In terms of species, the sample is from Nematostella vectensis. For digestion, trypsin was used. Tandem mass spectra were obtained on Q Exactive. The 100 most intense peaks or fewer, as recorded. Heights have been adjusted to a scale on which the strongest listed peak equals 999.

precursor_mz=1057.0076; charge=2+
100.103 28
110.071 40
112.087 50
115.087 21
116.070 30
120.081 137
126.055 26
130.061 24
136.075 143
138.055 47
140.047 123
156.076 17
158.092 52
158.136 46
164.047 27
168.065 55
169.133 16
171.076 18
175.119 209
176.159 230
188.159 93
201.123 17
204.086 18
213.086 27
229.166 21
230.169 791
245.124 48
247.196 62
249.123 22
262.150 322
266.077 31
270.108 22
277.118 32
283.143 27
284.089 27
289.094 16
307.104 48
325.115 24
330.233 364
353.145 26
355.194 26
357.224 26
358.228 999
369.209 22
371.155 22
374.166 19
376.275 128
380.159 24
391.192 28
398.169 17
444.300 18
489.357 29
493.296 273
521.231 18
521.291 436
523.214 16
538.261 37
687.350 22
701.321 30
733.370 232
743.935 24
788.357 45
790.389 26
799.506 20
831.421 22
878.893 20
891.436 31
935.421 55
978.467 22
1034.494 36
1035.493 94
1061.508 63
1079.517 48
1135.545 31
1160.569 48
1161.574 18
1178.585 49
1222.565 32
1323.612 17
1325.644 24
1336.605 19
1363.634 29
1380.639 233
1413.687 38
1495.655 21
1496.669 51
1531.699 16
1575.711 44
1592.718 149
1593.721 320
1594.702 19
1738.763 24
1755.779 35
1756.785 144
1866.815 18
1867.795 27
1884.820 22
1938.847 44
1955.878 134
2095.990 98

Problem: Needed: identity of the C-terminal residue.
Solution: R (arginine).

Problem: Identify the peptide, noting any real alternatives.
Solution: (tmt)-QYPDGTSTVFSYFESR (near certain)

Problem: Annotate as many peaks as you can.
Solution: 112.087 -> immonium R-NH3 | 120.081 -> immonium F | 136.075 -> immonium Y | 158.092 -> y1-NH3 | 175.119 -> y1 | 201.123 -> internal-TV | 213.086 -> internal-PD | 230.169 -> cleaved tag | 245.124 -> y2-NH3 | 249.123 -> internal-FE-CO | 262.150 -> y2 | 270.108 -> internal-PDG | 277.118 -> internal-FE | 330.233 -> a1 | 358.228 -> b1 | 371.155 -> internal-PDGT | 374.166 -> y3-NH3 | 380.159 -> internal-FSY-H2O | 391.192 -> y3 | 398.169 -> internal-FSY | 493.296 -> a2 | 521.231 -> y4-NH3 | 521.291 -> b2 | 538.261 -> y4 | 701.321 -> y5 | 733.370 -> b4 | 788.357 -> y6 | 790.389 -> b5 | 891.436 -> b6 | 935.421 -> y7 | 978.467 -> b7 | 1034.494 -> y8 | 1061.508 -> b8-H2O | 1079.517 -> b8 | 1135.545 -> y9 | 1160.569 -> b9-H2O | 1161.574 -> b9-H2O isotope | 1178.585 -> b9 | 1222.565 -> y10 | 1323.612 -> y11 | 1325.644 -> b10 | 1380.639 -> y12 | 1495.655 -> y13 | 1592.718 -> y14 | 1738.763 -> y15-NH3 | 1755.779 -> y15